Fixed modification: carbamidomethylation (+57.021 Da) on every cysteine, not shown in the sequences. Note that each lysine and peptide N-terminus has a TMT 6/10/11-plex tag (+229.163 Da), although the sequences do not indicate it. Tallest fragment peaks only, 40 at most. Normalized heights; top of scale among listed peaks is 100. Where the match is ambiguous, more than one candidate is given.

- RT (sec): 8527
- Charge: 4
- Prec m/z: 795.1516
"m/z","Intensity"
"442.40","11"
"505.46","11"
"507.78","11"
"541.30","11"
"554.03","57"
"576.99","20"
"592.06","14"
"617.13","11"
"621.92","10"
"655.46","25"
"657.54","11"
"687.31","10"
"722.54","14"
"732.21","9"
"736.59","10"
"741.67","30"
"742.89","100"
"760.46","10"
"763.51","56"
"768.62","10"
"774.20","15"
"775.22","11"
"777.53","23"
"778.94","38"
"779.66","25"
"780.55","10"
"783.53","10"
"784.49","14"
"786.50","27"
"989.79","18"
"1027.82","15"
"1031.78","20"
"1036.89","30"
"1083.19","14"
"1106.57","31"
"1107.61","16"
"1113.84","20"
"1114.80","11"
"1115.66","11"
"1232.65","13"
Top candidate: M[Oxidation]HAGQLMSVSSSLPIEGTPPPQMPHFR (45%); or MHAGQLM[Oxidation]SVSSSLPIEGTPPPQMPHFR (15%)
Neutral mass: 3176.577 Da
Peak labels (best match): 687.31 (y5+); 505.46 (y8++); 1106.57 (y9+); 554.03 (y9++); 989.79 (y18++); 442.40 (b6++); 507.78 (b7++); 1036.89 (b18++); 778.94 (b13-H2O++); 1107.61 (y9+ iso1)

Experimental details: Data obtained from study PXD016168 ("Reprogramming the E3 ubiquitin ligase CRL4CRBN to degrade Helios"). Source organism: Homo sapiens. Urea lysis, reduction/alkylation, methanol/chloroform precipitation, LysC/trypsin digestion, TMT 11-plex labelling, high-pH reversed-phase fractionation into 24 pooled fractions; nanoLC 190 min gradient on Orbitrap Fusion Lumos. The sample: run type: fraction series; strain: Jurkat; material: cells; health: T-cell acute lymphoblastic leukemia cell line; time: 4 hours; tmt channels: vehicle (DMSO) x3, ALV1 1 µM, ALV2 1 µM; fraction: 22. enzyme=trypsin. Acquisition: CID on Orbitrap Fusion Lumos. MS2 resolution: low (0.5 m/z tolerance).